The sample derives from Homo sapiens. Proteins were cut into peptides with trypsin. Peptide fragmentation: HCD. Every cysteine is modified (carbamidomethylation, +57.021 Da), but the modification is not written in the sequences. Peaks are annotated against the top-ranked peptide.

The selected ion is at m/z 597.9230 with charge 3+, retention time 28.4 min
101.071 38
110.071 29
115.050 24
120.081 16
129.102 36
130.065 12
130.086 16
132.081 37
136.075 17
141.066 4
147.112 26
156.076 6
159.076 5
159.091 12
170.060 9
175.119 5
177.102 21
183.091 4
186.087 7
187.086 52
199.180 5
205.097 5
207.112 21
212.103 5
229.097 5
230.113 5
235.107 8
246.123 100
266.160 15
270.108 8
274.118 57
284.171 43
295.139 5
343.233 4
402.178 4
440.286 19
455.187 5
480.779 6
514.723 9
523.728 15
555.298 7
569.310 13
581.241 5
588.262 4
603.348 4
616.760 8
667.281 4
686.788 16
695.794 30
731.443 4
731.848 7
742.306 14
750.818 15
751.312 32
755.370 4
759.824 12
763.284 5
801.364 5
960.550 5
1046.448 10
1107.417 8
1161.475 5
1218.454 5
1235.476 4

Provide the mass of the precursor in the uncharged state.
In daltons, 1790.747, from (m/z − 1.00728) × 3.

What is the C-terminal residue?
That is lysine (K).

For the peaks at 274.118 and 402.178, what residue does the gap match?
The gap comes to 128.060. The residue that fits is glutamine (Q), residue mass 128.059.

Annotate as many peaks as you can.
147.11 (y1 +K); 284.17 (y2 +H); 555.30 (y4 +RD); 801.36 (y6 +MD); 1046.45 (y9 +GGM); 523.73 (y9++); 1161.48 (y10 +D); 581.24 (y10++); 616.76 (y11++ +A); 667.28 (y12++ +T); 695.79 (y13++ +G); 759.82 (y14++ +Q); 274.12 (b2 +SW); 402.18 (b3 +Q); 129.10 (y1-H2O); 130.09 (y1-NH3); 266.16 (y2-H2O); 514.72 (y9-H2O++); 686.79 (y13-H2O++); 750.82 (y14-H2O++); 751.31 (y14-NH3++); 246.12 (a2); 115.05 (internal-GG); 141.07 (internal-GT-H2O); 159.08 (internal-GT); 186.09 (internal-QG); 212.10 (internal-GTA-H2O); 230.11 (internal-GTA); 101.07 (imm Q); 110.07 (imm H); 159.09 (imm W)

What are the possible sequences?
SWQGTADGGMMDRDHK (high, 99%)

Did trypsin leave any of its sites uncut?
1 missed: after R13.